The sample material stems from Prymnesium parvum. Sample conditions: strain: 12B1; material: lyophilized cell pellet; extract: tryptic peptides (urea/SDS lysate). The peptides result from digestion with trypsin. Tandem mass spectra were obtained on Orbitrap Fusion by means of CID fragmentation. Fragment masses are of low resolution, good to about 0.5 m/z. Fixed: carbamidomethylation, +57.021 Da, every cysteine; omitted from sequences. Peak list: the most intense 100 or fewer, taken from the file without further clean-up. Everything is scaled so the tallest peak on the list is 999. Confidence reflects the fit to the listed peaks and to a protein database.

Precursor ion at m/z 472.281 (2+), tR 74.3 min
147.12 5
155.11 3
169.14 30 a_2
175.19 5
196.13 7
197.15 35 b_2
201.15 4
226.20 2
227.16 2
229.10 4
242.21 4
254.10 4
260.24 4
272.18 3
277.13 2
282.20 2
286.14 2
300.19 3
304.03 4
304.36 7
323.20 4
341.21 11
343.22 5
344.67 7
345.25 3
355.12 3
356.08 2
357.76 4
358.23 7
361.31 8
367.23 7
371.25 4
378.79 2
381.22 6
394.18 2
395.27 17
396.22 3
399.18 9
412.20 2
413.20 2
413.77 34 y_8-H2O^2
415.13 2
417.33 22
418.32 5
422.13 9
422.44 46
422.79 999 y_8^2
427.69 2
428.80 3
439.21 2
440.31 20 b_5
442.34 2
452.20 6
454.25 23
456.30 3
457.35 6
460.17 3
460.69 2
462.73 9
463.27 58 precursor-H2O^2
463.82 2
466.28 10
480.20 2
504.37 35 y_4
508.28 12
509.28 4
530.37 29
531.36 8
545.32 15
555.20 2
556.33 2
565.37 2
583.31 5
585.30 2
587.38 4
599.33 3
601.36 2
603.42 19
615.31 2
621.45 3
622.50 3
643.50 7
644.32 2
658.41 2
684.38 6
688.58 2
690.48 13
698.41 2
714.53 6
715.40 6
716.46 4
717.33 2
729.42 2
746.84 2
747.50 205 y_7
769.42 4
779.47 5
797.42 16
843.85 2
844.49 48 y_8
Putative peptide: VPGSVPFLK 99%
Monoisotopic mass: 942.5539 Da
Intensity explained: 73%
Bonds covered: 3 of 8
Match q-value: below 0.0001
Taxon: Prymnesium parvum
Precursor neutral mass: 942.547 Da
Order taken from the database: G3-V5, P6-K9